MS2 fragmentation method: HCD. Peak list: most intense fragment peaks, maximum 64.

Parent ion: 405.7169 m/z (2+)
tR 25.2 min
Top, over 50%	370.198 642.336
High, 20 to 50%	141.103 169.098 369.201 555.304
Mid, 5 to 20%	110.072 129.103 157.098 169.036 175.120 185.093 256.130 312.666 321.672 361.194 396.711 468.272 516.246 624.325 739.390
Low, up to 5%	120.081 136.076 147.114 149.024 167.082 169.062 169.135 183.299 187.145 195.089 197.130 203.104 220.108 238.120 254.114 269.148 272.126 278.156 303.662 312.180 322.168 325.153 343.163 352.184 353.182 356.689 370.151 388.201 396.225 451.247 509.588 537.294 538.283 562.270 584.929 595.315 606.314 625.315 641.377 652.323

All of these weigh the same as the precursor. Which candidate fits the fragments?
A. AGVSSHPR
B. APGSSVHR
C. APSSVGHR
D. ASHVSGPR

C. Match counts for b and y ions: 3 for A, 7 for B, 13 for C and 3 for D.

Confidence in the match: 0.99
Assignments:
  110.072 imm. H
  129.103 int(VG-CO)
  141.103 a2
  157.098 int(VG)
  167.082 int(PS-H2O)
  169.098 b2
  175.120 y1
  185.093 int(PS)
  195.089 int(GH)
  238.120 b3-H2O
  254.114 int(PSS-H2O)
  256.130 b3
  269.148 y5-H2O++
  272.126 int(PSS)
  278.156 y5++
  312.180 y2
  312.666 y6-H2O++
  321.672 y6++
  325.153 b4-H2O
  343.163 b4
  361.194 y7-H2O++
  369.201 y3
  370.198 y7++
  396.711 precursor-H2O++
  451.247 y4-NH3
  468.272 y4
  537.294 y5-H2O
  555.304 y5
  624.325 y6-H2O
  625.315 y6-NH3
  642.336 y6
  739.390 y7